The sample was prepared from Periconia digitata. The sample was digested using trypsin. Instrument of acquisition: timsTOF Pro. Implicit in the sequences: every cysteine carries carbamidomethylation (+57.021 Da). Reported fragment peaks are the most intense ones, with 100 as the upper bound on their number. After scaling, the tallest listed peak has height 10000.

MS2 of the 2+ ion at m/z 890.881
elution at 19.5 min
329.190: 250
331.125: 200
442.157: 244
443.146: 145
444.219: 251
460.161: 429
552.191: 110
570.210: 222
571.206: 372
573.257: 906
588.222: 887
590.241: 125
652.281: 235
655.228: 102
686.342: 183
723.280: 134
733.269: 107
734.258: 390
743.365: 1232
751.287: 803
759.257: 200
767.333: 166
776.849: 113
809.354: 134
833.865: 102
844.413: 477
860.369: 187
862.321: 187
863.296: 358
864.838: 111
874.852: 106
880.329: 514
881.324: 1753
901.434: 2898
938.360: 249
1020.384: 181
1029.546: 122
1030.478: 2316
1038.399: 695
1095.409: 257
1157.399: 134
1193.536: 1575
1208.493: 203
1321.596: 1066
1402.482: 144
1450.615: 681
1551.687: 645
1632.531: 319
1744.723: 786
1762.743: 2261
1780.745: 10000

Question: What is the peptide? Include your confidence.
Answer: DNTEQYEGTGLEDGPR
How sure: 99%
Next best: -

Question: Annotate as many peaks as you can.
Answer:
- y3, 329.190
- y4, 444.219
- y5, 573.257
- y6, 686.342
- y7, 743.365
- y8, 844.413
- y9, 901.434
- y10, 1030.478
- y11, 1193.536
- y12, 1321.596
- y14, 1551.687
- b3, 331.125
- b4, 460.161
- b5, 588.222
- b6, 751.287
- b7, 880.329
- b9, 1038.399
- b10, 1095.409
- b11, 1208.493
- y14-H2O++, 767.333
- b4-H2O, 442.157
- b4-NH3, 443.146
- b5-H2O, 570.210
- b5-NH3, 571.206
- b6-H2O, 733.269
- b6-NH3, 734.258
- b7-H2O, 862.321
- b7-NH3, 863.296
- b9-H2O, 1020.384
- p, 1780.745

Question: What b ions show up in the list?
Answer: b3, b4, b5, b6, b7, b9, b10 and b11.

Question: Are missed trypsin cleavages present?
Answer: The peptide contains none.

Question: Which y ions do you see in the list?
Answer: y3, y4, y5, y6, y7, y8, y9, y10, y11, y12 and y14.

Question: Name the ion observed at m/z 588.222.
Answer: The peak at m/z 588.222 is the ion b5, which here means the first 5 residues (DNTEQ), charge 1+.